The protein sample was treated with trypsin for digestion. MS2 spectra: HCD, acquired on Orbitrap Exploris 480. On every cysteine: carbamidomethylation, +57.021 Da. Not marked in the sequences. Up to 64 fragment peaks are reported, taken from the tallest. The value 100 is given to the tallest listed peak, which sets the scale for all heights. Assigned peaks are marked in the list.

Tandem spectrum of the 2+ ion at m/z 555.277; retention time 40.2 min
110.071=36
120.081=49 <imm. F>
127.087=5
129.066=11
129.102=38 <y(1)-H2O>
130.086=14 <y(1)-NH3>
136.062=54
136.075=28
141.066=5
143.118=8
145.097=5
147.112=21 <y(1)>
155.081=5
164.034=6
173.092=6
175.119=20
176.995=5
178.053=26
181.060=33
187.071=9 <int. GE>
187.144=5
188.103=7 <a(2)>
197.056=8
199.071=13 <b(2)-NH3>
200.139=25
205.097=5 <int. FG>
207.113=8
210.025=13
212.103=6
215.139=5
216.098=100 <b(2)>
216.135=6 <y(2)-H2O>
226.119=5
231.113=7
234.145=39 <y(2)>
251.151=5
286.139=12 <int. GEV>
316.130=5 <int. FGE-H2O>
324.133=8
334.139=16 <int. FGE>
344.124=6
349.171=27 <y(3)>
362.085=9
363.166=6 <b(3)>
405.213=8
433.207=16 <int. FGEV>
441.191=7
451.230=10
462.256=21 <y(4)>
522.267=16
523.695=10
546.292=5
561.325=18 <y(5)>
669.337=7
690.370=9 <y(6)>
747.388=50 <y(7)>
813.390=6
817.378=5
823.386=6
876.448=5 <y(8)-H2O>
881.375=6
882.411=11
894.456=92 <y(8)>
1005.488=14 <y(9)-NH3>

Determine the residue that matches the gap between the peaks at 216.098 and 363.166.
The gap is 147.068, which matches phenylalanine (F), residue mass 147.068.

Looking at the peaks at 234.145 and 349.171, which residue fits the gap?
The match is aspartate (D): gap 115.026, residue mass 115.027.

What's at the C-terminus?
Lysine, written K.

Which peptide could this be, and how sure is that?
SQFGEVIDSK
Certainty: 0.99
Other contenders: n/a

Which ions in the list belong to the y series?
y1, y2, y3, y4, y5, y6, y7 and y8.